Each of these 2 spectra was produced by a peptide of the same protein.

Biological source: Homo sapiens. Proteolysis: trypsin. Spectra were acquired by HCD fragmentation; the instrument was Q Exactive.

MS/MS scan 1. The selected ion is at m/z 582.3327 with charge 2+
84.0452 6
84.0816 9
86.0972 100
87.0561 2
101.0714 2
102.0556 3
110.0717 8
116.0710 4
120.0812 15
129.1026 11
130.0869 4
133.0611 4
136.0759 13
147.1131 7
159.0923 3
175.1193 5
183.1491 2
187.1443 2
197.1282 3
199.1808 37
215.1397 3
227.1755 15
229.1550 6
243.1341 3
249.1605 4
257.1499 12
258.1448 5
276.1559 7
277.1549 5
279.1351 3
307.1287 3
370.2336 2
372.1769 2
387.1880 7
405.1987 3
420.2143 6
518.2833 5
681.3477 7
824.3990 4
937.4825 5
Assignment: LLLE[Methyl]YLEEK
Conf.: strong
Other contenders: nothing close
Matched peaks: 147.11 [y1+], 276.16 [y2+], 405.20 [y3+], 518.28 [y4+], 681.35 [y5+], 824.40 [y6+], 937.48 [y7+], 227.18 [b2+], 129.10 [y1-H2O+], 130.09 [y1-NH3+], 258.14 [y2-H2O+], 387.19 [y3-H2O+], 199.18 [a2+], 215.14 [int. LE-CO], 229.16 [int. LE[Methyl]-CO], 243.13 [int. LE], 249.16 [int. YL-CO], 257.15 [int. LE[Methyl]], 277.15 [int. YL], 279.14 [int. E[Methyl]Y-CO], 307.13 [int. E[Methyl]Y], 370.23 [int. LLE[Methyl]], 372.18 [int. LEE], 420.21 [int. LE[Methyl]Y], 84.05 [immonium E-H2O], 84.08 [immonium K-NH3], 86.10 [immonium L/I], 102.06 [immonium E], 136.08 [immonium Y]

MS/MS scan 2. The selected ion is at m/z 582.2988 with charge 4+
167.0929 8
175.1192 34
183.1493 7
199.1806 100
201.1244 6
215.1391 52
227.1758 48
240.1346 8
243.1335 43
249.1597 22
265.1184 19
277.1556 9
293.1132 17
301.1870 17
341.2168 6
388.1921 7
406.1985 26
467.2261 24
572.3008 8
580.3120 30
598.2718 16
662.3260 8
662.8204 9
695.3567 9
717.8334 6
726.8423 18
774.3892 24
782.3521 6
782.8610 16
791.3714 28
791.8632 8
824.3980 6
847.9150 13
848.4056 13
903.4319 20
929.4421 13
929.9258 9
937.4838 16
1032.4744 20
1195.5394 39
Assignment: LLLEYLEEKYEEH[Carbamidomethyl]LYER
Conf.: strong
Other contenders: nothing close
Matched peaks: 175.12 [y1+], 467.23 [y3+], 580.31 [y4+], 774.39 [y5+], 903.43 [y6+], 1032.47 [y7+], 1195.54 [y8+], 598.27 [y8++], 662.33 [y9++], 726.84 [y10++], 791.37 [y11++], 847.92 [y12++], 929.44 [y13++], 227.18 [b2+], 717.83 [y10-H2O++], 782.35 [y11-H2O++], 199.18 [a2+], 215.14 [int. LE-CO], 243.13 [int. LE], 249.16 [int. YL-CO], 265.12 [int. EY-CO], 277.16 [int. YL], 293.11 [int. EY], 406.20 [int. LEY]

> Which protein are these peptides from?
Glutathione S-transferase class-mu 26 kDa isozyme (P08515, Schistosoma japonicum).

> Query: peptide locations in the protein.
LLLEYLEEK (19-27), LLLEYLEEKYEEHLYER (19-35).

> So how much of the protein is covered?
In residues: 17 of 218, or 8%.